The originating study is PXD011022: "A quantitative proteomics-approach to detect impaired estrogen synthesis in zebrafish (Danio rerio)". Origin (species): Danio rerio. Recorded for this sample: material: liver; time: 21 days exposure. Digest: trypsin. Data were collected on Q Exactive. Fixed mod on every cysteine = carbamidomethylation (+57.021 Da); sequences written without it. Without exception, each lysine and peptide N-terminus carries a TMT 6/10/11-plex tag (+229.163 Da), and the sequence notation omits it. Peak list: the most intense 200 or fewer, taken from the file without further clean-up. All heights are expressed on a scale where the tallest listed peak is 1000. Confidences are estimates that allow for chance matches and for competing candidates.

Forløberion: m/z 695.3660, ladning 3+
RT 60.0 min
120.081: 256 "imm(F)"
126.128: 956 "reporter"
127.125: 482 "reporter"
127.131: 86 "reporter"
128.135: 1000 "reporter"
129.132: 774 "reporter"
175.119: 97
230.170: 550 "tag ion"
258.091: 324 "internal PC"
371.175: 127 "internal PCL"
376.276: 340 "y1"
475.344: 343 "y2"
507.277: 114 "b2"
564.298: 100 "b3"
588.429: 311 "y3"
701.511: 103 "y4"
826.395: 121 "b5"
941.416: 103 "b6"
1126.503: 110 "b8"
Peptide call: NYGFDDGQPCLIVK
Probability correct: 99%
Modified residues: only the fixed ones
Elemental formula: C88[13C]8H148N20[15N]2O27S
Bond coverage: 9 of 13
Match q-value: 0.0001
Source protein: Sodium/potassium-transporting ATPase subunit beta (atp1b1a, Q6NYH5)
Residues: 168-181